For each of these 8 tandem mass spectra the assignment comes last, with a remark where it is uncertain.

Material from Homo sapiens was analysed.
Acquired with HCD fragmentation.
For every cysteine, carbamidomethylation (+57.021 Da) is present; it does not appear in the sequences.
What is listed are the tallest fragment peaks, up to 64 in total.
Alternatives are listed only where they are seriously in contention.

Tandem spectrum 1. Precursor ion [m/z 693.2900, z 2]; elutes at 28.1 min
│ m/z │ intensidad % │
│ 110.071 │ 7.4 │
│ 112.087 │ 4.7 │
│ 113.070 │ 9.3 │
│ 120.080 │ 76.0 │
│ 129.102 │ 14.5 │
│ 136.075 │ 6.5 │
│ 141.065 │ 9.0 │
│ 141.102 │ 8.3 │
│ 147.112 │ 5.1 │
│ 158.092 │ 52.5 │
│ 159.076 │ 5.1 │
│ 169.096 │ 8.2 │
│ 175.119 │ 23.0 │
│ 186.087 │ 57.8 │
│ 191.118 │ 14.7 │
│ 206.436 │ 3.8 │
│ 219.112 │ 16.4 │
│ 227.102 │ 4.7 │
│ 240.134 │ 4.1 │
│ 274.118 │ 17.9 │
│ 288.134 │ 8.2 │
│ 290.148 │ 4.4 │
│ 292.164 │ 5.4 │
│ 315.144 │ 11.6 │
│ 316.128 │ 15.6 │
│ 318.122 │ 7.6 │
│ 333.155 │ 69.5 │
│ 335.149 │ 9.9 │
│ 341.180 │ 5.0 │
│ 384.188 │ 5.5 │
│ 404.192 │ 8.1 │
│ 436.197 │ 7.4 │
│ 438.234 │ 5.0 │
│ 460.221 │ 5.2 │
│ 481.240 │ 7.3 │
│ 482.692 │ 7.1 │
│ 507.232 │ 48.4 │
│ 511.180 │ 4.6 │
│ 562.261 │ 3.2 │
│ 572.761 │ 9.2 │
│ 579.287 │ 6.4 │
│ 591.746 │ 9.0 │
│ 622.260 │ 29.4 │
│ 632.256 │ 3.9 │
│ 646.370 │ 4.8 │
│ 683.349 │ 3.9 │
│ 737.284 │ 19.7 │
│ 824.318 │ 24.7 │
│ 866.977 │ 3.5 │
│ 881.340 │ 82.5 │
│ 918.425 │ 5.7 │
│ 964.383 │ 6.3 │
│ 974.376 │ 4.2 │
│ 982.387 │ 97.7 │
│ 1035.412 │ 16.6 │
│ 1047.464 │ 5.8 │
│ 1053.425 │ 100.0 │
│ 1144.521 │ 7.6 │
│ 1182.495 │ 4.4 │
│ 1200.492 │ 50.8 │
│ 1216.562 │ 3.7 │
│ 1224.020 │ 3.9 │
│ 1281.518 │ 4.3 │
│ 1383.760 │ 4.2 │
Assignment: NAFATGSDDATCR
Conf.: firm
Elemental formula: C54H84N18O23S | Calculated mass: 1384.5677 Da | Cleavages seen: 11 of 12 | Source protein: Guanine nucleotide-binding protein G(I)/G(S)/G(T) subunit beta-1 (GNB1, P62873) | Species: Homo sapiens
Ions assigned: 1053.425 is y10, 982.387 is y9, 881.340 is y8, 120.080 is F immonium, 333.155 is b3, 186.087 is b2, 158.092 is a2, 1200.492 is y11, 507.232 is y4, 622.260 is y5, 824.318 is y7, 175.119 is y1, 737.284 is y6, 1035.412 is y10-18, 219.112 is int. AF, 316.128 is b3-17, 191.118 is int. AF-28, 315.144 is b3-18, 335.149 is y2, 141.065 is int. TG-18, 591.746 is y11-18^2+, 404.192 is b4, 318.122 is y2-17, 436.197 is y3, 482.692 is y9-18^2+, 964.383 is y9-18, 159.076 is int. TG, 112.087 is R-17 immonium, 290.148 is int. AFA, 562.261 is b6

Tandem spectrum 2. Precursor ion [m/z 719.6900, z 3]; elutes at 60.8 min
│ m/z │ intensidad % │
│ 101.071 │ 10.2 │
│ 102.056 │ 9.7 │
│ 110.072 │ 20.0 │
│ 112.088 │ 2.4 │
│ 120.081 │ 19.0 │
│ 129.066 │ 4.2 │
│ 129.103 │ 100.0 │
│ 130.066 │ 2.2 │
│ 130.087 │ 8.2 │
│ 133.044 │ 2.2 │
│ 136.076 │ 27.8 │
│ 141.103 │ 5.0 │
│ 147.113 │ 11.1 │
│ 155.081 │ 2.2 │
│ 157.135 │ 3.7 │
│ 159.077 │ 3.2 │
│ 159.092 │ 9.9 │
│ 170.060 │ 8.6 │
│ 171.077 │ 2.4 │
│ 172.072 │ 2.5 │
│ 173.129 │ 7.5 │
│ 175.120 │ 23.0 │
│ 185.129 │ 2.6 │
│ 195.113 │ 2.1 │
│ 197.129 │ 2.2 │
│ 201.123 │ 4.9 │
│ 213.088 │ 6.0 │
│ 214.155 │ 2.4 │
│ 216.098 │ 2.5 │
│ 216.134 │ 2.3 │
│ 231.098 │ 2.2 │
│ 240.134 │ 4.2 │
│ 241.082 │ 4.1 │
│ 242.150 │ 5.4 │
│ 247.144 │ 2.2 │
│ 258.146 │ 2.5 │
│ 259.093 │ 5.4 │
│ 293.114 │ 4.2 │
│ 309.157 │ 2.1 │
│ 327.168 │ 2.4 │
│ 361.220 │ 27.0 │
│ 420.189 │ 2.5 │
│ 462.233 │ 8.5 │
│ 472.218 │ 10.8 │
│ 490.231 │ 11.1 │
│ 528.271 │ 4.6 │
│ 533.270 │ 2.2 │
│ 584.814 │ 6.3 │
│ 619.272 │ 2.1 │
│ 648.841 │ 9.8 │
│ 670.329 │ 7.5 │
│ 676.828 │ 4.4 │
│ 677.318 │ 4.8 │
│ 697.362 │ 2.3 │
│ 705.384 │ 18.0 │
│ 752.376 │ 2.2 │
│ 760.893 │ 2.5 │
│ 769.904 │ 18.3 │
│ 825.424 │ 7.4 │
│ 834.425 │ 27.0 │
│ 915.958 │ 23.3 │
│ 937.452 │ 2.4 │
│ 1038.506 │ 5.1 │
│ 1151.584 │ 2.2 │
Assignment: [Gln->pyro-Glu]-QSKYEELQITAGRHGDSVR
Conf.: good
Elemental formula: C91H145N29O32 | Calculated mass: 2156.0610 Da | Cleavages seen: 11 of 18 | Source protein: Keratin, type II cytoskeletal 1 (KRT1, P04264) | Species: Homo sapiens
Ions assigned: 136.076 is Y immonium, 834.425 is y15^2+, 361.220 is y3, 915.958 is y16^2+, 175.120 is y1, 110.072 is H immonium, 769.904 is y14^2+, 705.384 is y13^2+, 490.231 is b4, 472.218 is b4-18, 101.071 is Q immonium, 648.841 is y12^2+, 102.056 is E immonium, 462.233 is a4, 670.329 is y6, 825.424 is y15-18^2+, 584.814 is y11^2+, 259.093 is int. EE, 242.150 is int. LQ, 1038.506 is y10-17, 528.271 is y10^2+, 129.066 is int. AG, 293.114 is int. YE, 241.082 is int. EE-18, 760.893 is y14-18^2+, 112.088 is R-17 immonium, 327.168 is b3, 214.155 is int. LQ-28, 171.077 is a2, 937.452 is y9-17, 216.134 is int. SK, 533.270 is y5, 155.081 is b3-18^2+, 1151.584 is y11-17, 231.098 is int. EE-28, 309.157 is b3-18, 619.272 is b5

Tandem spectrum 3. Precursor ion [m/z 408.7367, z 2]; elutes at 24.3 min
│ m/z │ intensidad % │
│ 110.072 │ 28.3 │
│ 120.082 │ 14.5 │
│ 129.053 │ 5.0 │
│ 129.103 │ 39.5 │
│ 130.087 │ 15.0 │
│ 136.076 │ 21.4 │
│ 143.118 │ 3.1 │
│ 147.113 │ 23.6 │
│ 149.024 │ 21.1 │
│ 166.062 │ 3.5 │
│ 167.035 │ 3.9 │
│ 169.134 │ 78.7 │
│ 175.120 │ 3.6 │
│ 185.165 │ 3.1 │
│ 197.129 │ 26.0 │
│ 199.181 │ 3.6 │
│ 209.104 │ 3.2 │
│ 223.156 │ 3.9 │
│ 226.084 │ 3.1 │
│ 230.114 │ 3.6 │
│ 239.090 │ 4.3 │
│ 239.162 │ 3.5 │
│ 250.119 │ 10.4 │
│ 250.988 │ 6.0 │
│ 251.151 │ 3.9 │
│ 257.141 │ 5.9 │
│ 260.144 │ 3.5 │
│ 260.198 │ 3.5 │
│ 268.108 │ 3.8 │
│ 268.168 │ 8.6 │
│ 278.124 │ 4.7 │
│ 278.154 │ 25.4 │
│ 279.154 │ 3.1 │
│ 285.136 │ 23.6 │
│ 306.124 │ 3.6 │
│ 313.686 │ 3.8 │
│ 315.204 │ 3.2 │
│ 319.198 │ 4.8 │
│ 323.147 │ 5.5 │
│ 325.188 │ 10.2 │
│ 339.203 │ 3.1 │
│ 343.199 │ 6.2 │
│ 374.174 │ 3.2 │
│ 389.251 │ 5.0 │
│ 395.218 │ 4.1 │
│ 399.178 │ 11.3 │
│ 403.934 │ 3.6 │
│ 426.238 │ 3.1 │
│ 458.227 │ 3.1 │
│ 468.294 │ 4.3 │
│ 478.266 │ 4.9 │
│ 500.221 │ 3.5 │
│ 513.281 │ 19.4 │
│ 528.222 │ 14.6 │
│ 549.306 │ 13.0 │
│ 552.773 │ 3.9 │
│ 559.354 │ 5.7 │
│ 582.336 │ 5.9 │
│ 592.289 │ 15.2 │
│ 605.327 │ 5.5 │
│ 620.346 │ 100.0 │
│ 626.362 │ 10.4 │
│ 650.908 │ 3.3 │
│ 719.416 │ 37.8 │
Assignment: PVAASIMK
Conf.: firm
Elemental formula: C36H65N9O10S | Calculated mass: 815.4575 Da | Cleavages seen: 7 of 7 | Source protein: UBX domain-containing protein 6 (UBXN6, Q9BZV1) | Species: Homo sapiens
Ions assigned: 620.346 is y6, 169.134 is a2, 129.103 is y1-18, 719.416 is y7, 197.129 is b2, 278.154 is y2, 147.113 is y1, 130.087 is y1-17, 549.306 is y5, 268.168 is b3, 343.199 is int. AASI, 478.266 is y4, 230.114 is int. AAS, 260.144 is y2-18, 426.238 is b5, 339.203 is b4

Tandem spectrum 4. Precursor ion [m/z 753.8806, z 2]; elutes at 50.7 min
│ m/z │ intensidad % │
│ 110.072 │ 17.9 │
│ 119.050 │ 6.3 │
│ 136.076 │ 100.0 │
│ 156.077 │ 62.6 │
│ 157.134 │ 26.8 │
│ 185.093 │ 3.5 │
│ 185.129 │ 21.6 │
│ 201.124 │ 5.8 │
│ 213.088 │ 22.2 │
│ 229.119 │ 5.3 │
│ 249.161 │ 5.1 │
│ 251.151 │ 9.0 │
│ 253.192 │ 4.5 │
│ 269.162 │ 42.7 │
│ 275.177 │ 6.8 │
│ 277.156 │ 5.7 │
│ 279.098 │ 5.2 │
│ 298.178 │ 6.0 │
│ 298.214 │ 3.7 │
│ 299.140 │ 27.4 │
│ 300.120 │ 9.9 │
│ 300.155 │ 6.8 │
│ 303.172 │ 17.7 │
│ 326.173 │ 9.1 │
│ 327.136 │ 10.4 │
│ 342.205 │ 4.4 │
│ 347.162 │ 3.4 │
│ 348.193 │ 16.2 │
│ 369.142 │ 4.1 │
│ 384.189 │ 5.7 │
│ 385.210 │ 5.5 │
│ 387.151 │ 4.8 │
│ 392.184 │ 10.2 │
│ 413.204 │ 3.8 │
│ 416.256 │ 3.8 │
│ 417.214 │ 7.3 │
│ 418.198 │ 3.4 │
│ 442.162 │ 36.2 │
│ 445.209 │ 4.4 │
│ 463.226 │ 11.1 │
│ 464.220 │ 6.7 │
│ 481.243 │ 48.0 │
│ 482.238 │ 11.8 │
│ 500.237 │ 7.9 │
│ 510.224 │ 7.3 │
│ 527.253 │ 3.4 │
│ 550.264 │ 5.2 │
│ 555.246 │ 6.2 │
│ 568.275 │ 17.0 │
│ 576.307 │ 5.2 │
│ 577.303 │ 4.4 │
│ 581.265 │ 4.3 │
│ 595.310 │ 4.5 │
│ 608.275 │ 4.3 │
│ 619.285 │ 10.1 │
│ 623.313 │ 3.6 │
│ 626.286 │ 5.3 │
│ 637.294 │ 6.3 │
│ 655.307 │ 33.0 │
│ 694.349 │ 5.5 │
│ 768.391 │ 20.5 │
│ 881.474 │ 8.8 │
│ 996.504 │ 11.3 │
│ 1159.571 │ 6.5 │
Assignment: ALYYDLISSPDIH
Conf.: firm
Elemental formula: C70H103N15O22 | Calculated mass: 1505.7402 Da | Cleavages seen: 11 of 12 | Source protein: Pigment epithelium-derived factor (SERPINF1, P36955) | Species: Homo sapiens
Ions assigned: 136.076 is Y immonium, 156.077 is y1, 481.243 is y4, 269.162 is y2, 442.162 is int. YYD, 655.307 is y6, 299.140 is int. YY-28, 157.134 is a2, 213.088 is int. PD, 185.129 is b2, 768.391 is y7, 110.072 is H immonium, 568.275 is y5, 348.193 is b3, 996.504 is y9, 327.136 is int. YY, 392.184 is int. YDL, 300.120 is int. SPD, 326.173 is int. PDI, 251.151 is y2-18, 881.474 is y8, 1159.571 is y10, 637.294 is y6-18, 555.246 is int. LYYD, 201.124 is int. IS, 277.156 is int. LY, 384.189 is y3, 385.210 is int. ISSP, 229.119 is int. DL, 626.286 is b5, 550.264 is y5-18, 279.098 is int. YD, 249.161 is int. LY-28, 387.151 is int. SSPD, 342.205 is int. DLI, 608.275 is b5-18, 413.204 is int. SPDI, 185.093 is int. SP

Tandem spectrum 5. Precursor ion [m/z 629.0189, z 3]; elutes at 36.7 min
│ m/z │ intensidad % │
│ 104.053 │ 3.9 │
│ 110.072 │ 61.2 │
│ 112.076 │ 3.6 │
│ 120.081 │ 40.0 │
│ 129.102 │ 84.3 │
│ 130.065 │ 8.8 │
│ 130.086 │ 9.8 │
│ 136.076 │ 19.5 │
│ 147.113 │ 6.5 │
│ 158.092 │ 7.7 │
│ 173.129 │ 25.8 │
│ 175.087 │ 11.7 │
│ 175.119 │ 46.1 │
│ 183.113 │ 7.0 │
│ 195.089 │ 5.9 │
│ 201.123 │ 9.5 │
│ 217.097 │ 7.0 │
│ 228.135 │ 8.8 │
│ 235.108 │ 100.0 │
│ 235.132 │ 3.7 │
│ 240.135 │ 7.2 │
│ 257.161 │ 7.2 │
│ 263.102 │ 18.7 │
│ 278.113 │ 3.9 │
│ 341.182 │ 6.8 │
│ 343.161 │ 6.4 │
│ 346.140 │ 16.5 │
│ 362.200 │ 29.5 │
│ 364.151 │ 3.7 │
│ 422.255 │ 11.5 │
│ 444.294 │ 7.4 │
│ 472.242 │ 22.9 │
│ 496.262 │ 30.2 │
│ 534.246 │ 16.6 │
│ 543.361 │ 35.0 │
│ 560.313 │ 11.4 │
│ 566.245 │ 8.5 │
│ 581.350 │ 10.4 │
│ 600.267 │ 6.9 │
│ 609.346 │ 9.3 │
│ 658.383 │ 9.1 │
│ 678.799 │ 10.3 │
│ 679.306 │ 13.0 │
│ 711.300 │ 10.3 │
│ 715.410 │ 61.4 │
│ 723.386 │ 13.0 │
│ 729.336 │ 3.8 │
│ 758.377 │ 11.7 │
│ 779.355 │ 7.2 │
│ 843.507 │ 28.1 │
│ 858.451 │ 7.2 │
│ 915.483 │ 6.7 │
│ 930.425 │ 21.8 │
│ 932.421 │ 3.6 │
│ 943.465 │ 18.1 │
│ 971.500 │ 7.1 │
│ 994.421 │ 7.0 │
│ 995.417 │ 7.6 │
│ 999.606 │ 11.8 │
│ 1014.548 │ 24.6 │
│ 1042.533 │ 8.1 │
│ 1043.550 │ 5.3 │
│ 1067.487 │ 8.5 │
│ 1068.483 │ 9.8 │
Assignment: TRTHINYGVKGDVAVVR
Conf.: firm
Elemental formula: C82H137N27O24 | Calculated mass: 1884.0330 Da | Cleavages seen: 11 of 16 | Source protein: Trifunctional enzyme subunit alpha, mitochondrial (HADHA, P40939) | Species: Homo sapiens
Ions assigned: 715.410 is y7, 110.072 is H immonium, 175.119 is y1, 543.361 is y5, 496.262 is b4, 362.200 is b6^2+, 843.507 is y8, 1014.548 is a9, 472.242 is b8^2+, 136.076 is Y immonium, 943.465 is b8, 723.386 is b6, 999.606 is y10, 422.255 is y8^2+, 581.350 is a5, 609.346 is b5, 658.383 is y6, 228.135 is int. IN, 1042.533 is b9, 158.092 is y1-17, 444.294 is y4, 257.161 is y2-17, 915.483 is a8, 343.161 is int. GDVA, 278.113 is int. NY

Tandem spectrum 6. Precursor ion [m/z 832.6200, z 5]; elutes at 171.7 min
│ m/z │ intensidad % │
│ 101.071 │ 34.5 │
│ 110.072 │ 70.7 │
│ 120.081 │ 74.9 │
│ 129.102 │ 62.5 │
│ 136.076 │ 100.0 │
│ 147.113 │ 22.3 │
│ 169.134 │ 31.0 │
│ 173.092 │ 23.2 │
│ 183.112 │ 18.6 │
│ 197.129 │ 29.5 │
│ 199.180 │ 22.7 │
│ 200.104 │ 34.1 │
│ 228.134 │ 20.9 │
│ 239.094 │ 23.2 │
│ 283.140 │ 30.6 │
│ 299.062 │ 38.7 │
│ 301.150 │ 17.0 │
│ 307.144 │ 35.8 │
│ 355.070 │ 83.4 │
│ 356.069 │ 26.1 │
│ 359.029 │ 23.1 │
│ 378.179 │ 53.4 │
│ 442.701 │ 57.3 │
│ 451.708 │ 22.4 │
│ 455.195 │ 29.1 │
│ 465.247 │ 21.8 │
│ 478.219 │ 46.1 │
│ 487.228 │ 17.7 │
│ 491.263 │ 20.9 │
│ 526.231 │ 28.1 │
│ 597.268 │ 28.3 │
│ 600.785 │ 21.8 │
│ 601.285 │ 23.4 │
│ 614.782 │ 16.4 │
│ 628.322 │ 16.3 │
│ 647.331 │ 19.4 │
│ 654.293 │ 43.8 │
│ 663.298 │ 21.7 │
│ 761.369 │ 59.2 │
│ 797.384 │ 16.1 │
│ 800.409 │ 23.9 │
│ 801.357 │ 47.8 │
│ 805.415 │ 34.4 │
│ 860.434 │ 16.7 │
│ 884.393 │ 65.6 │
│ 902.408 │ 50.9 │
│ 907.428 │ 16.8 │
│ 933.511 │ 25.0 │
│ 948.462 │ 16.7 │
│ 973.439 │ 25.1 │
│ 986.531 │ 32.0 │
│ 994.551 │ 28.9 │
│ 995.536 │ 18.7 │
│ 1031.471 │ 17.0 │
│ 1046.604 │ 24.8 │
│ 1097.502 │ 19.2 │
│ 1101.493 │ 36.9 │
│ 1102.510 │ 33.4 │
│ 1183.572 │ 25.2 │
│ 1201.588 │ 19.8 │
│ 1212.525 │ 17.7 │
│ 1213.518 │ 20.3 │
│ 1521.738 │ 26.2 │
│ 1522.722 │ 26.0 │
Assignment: PQEAAQFTSQVIILNHPGQISAGYSPVIDCHTAHIACK
Conf.: fair
Close rivals: QPEAAQFTSQVIILNHPGQISAGYSPVIDCHTAHIACK - speculative
Two adjacent residues could be the other way round.
Ions assigned for the first candidate: 136.076 is Y immonium, 120.081 is F immonium, 110.072 is H immonium, 129.102 is y1-18, 761.369 is y13^2+, 378.179 is y3, 654.293 is y11-18^2+, 307.144 is y2, 101.071 is Q immonium, 283.140 is int. PGQ, 1521.738 is y13, 800.409 is y7, 147.113 is y1, 663.298 is y11^2+, 491.263 is y4, 1097.502 is y9, 1212.525 is y10, 628.322 is y5

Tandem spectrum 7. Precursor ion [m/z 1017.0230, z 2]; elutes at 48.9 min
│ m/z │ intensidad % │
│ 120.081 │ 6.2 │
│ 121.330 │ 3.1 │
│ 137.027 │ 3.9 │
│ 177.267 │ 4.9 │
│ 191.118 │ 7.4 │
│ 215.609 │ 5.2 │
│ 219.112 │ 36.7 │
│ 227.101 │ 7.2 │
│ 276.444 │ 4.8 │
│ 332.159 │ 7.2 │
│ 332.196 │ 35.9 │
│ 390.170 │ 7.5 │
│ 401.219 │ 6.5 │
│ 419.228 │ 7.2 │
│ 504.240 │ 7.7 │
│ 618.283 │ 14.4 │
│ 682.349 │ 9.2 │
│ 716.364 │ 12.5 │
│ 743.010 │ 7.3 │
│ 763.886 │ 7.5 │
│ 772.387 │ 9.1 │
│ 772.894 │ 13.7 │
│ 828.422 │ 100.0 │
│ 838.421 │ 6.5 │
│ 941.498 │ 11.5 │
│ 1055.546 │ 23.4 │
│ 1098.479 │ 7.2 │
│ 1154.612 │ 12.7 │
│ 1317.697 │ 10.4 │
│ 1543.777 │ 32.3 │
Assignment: AFLASPEYVNLPINGNGKQ[Deamidated]
Conf.: fair
Close rivals: AFLASPEYVNLPINGN[Deamidated]GKQ - speculative
These differ only in where the modification sits.
Source protein: Glutathione S-transferase P (GSTP1, P09211) | Species: Homo sapiens
Ions assigned for the first candidate: 828.422 is y8, 219.112 is b2, 332.196 is b3, 1543.777 is y14, 1055.546 is y10, 618.283 is y6, 772.894 is y14^2+ M+1, 1154.612 is y11, 716.364 is b7, 941.498 is y9, 1317.697 is y12, 772.387 is y14^2+, 504.240 is y5, 763.886 is y14-17^2+, 191.118 is a2, 227.101 is int. PE, 419.228 is int. FLAS, 120.081 is F immonium

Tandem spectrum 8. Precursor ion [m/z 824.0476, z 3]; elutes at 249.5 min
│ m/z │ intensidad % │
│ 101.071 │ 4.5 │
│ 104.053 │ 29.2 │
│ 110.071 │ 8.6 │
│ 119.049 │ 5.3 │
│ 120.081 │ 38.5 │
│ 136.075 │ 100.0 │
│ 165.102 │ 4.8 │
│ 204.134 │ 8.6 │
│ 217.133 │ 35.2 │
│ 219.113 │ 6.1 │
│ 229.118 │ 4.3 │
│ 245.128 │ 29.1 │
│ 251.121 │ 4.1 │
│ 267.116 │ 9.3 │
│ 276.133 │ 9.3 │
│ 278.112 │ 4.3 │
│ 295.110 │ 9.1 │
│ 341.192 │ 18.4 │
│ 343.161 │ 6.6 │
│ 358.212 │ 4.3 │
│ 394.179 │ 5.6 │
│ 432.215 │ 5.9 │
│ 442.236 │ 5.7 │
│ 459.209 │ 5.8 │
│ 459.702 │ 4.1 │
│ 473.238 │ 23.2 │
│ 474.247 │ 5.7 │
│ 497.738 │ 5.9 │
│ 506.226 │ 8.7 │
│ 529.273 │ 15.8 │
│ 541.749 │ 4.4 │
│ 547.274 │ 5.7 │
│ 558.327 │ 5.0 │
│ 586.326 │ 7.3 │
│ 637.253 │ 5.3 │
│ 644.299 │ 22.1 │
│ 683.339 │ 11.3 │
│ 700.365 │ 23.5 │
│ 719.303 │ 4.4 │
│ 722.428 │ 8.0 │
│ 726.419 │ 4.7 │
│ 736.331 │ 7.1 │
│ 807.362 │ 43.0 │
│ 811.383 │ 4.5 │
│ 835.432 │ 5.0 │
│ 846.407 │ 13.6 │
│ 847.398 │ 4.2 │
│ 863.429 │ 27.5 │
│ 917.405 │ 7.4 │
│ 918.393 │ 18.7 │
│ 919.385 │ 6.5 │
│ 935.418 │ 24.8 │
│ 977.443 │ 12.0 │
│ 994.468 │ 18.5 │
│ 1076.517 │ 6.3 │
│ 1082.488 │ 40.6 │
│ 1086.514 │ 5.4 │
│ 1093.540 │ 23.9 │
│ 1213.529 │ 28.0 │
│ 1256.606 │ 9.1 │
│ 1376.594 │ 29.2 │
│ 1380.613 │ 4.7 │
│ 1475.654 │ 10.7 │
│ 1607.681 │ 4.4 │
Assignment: PFIDLNYMVYMFQYDSTHGK as its M+1 isotope
Conf.: good
Elemental formula: C115H161N25O32S2 | Calculated mass: 2468.1181 Da | Cleavages seen: 17 of 19 | Source protein: Glyceraldehyde-3-phosphate dehydrogenase (GAPDH, P04406) | Species: Homo sapiens
Ions assigned: 136.075 is Y immonium, 807.362 is y7, 1082.488 is y9, 120.081 is F immonium, 217.133 is a2, 104.053 is M immonium, 1376.594 is y11, 245.128 is b2, 1213.529 is y10, 863.429 is b7, 935.418 is y8, 1093.540 is b9, 700.365 is b6, 473.238 is b4, 644.299 is y6, 918.393 is y8-17, 994.468 is b8, 341.192 is y3, 529.273 is y5, 846.407 is b7-17, 977.443 is b8-17, 683.339 is b6-17, 1475.654 is y12, 276.133 is int. FQ, 267.116 is int. YM-28, 1256.606 is b10, 295.110 is int. YM, 506.226 is int. DLNY, 204.134 is y2, 110.071 is H immonium, 917.405 is y8-18, 586.326 is b5, 343.161 is int. DLN, 1076.517 is b9-17, 459.209 is y8-18^2+, 442.236 is y4, 394.179 is int. YMV, 558.327 is a5, 835.432 is a7, 101.071 is Q immonium, 541.749 is y9^2+, 229.118 is int. ID, 358.212 is b3, 278.112 is int. NY, 459.702 is y8-17^2+